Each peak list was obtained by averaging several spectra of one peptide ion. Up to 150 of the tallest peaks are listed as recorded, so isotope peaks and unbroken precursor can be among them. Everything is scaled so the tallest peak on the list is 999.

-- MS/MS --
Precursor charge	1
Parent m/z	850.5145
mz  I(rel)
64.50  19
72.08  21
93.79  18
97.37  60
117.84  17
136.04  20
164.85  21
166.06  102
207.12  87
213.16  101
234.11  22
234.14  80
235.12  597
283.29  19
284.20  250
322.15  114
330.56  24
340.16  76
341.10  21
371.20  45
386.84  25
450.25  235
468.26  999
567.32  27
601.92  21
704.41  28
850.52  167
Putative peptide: LVAVPHSK (prob. 0.99)
Modified residues: none; Formula: C39H67N11O10; Backbone bonds with an ion: 6 of 7; Protein's organism: Escherichia coli
Peak annotations:
72.08  imm. V
207.12  int(PH-CO)
213.16  b2
234.14  y2
235.12  int(PH)
284.20  b3
322.15  int(PHS)
371.20  y3
450.25  y4-H2O
468.26  y4
567.32  y5
704.41  b7
850.52  p

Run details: In terms of species, the sample is from Escherichia coli. Fragmentation method: HCD.